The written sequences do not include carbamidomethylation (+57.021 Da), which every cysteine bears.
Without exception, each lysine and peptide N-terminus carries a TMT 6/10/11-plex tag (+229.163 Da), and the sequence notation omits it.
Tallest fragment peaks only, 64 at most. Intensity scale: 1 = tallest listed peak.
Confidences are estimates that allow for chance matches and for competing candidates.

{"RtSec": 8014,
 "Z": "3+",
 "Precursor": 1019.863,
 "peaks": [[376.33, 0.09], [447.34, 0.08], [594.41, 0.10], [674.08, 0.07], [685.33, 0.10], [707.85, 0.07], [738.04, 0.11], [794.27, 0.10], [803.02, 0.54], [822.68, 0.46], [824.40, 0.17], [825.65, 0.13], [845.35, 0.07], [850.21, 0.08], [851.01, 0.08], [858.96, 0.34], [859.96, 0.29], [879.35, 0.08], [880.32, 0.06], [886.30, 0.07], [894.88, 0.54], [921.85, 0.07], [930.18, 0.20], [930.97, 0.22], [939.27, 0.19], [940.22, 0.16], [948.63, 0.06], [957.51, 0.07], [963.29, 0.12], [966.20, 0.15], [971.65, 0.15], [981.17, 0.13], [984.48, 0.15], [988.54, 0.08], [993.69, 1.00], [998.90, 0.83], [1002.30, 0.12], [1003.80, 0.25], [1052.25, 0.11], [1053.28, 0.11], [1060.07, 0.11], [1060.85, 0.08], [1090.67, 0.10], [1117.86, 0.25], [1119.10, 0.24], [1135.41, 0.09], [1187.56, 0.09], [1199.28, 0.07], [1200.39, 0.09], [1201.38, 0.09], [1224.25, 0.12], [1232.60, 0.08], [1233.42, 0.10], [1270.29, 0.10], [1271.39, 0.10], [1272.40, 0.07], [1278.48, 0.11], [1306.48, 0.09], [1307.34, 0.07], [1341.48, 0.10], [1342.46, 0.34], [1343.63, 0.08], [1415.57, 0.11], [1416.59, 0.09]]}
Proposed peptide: ALEAAHGPGQANQEIAAM(+15.99)IDTEFAK (99%)
Elemental formula: C127[13C]8H215N33[15N]2O43S; Cleavages seen: 13 of 24; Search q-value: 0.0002; Protein: TGF-beta-activated kinase 1 and MAP3K7-binding protein 1 (TAB1, Q15750); Residues: 295-319; Organism: Homo sapiens; Observed mass: 3056.567 Da
Annotation: 894.88 is b16++; 822.68 is b6; 858.96 is b15++; 1117.86 is b20++; 930.18 is b17++; 939.27 is y6; 824.40 is y5; 1060.07 is b19++; 738.04 is b13++; 685.33 is b5; 594.41 is y3; 1341.48 is y10 or b24++; 376.33 is y1; 1306.48 is b23++; 1187.56 is y20++; 447.34 is y2; 879.35 is b7; 674.08 is b12++

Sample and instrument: The sample was obtained from Homo sapiens. Recorded for this sample: run type: fraction series; material: hiPSC-derived pancreatic endocrine cells and adult pancreatic islets (mixed in TMT pool); extract: basic pH reversed-phase peptide fraction. Proteins were digested with trypsin. Note that the data were acquired on Orbitrap Fusion with CID fragmentation. Low-resolution MS/MS; allow 0.5 m/z on fragment masses.